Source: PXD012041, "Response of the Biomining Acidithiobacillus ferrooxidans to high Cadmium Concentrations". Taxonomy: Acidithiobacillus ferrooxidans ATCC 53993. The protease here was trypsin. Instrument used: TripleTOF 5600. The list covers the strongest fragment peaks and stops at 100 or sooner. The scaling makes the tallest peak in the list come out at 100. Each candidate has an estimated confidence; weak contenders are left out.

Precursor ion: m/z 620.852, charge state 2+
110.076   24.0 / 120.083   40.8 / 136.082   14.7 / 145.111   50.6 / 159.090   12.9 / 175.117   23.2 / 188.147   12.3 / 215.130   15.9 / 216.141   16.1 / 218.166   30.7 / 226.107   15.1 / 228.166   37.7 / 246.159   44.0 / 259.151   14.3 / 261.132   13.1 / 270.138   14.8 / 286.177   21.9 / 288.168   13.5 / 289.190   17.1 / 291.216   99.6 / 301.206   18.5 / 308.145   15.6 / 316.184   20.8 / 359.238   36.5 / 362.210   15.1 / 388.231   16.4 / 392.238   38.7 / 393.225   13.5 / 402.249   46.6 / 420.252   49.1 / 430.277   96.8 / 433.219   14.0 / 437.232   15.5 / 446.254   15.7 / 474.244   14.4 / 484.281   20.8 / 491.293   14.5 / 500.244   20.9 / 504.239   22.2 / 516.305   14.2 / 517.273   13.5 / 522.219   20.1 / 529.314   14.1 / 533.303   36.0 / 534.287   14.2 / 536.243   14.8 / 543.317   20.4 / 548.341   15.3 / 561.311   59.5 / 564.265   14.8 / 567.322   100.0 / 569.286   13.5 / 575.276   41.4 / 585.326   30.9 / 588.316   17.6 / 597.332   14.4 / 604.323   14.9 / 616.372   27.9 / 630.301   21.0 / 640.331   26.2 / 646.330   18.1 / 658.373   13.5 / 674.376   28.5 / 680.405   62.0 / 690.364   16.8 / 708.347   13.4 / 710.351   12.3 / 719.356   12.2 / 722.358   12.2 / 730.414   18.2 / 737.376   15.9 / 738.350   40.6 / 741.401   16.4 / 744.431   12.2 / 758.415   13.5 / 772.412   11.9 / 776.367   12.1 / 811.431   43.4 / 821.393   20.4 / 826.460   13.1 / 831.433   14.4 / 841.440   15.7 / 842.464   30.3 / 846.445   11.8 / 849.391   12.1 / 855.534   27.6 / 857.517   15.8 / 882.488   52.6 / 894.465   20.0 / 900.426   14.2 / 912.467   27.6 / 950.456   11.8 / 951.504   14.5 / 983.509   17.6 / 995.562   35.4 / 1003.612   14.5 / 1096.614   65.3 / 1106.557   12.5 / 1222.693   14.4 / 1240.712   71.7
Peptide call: [iTRAQ4plex]-TLAMIFEK[iTRAQ4plex], 0.99
PTMs: an iTRAQ 4-plex tag on the N-terminus and an iTRAQ 4-plex tag on K8; Matched intensity: 36%; Cleavages seen: 7 of 7; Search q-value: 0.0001; Neutral mass: 1239.689 Da
Peaks accounted for: imm. F 120.083; a1 218.166; b1 246.159; y1 291.216; b2 359.238; y2-H2O 402.249; y2 420.252; b3 430.277; b4-H2O 543.317; b4 561.311; y3 567.322; y4 680.405; y5 811.431; y6 882.488; y7 995.562; precursor 1240.712